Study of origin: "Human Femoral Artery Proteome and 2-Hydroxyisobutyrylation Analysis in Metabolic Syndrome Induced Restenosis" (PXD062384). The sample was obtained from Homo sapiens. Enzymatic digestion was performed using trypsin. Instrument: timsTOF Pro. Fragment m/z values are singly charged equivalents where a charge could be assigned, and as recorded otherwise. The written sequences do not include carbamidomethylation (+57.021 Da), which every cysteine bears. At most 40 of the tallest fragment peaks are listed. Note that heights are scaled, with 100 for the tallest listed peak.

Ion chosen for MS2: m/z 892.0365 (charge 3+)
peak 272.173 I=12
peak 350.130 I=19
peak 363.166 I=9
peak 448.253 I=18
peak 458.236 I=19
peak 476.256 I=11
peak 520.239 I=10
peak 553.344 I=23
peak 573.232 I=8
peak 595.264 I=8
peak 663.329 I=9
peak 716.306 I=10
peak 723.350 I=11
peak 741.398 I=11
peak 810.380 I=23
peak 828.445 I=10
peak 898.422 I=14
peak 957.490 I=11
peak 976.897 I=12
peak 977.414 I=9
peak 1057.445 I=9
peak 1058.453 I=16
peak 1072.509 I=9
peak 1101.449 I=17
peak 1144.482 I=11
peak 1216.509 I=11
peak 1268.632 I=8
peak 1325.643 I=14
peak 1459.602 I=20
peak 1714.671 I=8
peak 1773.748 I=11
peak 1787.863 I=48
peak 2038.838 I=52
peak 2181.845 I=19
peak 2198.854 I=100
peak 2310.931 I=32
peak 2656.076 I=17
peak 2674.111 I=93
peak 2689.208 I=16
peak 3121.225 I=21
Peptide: FGGTICSGDIWDQASCSSSTTCVR with a sodium ion in place of a proton (+21.982 Da); the site is not settled
Estimated probability: 40%
Lower-ranked matches: none of these (confidence 60%)
Ion assignments: {"363.166": "b4", "458.236": "b5-H2O", "476.256": "b5", "723.350": "y6", "810.380": "y7", "1057.445": "y9", "1144.482": "y10", "1216.509": "b11", "1459.602": "b13", "2038.838": "y18", "2181.845": "y19-NH3", "2198.854": "y19", "2674.111": "prec"}